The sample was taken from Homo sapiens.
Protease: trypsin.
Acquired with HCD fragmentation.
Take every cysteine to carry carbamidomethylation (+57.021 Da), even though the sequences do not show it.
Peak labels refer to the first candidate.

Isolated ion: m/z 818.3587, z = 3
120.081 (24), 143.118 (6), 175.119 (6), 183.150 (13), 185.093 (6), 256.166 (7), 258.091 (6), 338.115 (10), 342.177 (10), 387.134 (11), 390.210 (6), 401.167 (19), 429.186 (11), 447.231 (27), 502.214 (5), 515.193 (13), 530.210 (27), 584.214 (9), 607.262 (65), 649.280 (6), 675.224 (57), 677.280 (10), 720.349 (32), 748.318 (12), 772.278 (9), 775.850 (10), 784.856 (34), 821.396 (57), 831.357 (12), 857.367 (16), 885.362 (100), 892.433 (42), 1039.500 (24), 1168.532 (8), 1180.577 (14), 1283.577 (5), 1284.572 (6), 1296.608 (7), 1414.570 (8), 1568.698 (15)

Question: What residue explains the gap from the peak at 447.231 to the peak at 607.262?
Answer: A gap of 160.031 fits cysteine (C) with carbamidomethylation, residue mass 160.031.

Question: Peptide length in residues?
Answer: Length: 21 residues.

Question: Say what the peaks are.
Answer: F immonium 120.081; y1+ 175.119; internal-PS 185.093; b2+ 258.091; b3+ 387.134; y3+ 390.210; internal-PSTD 401.167; y4+ 447.231; b4+ 515.193; internal-PSTDE 530.210; y5+ 607.262; b5+ 675.224; internal-PSTDEF 677.280; y6+ 720.349; b6+ 772.278; y14-H2O++ 775.850; y14++ 784.856; y7+ 821.396; a7+ 857.367; b7+ 885.362; y8+ 892.433; y9+ 1039.500; y11+ 1283.577; y11+ isotope 1284.572; b12+ 1414.570; y14+ 1568.698

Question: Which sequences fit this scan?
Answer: PCEQCPIPSTDEFATLCGSQR [secure, 99%]

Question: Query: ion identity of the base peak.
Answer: The peak at m/z 885.362 is assigned to b7+, which represents the first 7 residues (PCEQCPI), charge 1+.

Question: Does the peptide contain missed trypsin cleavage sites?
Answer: Count: 0.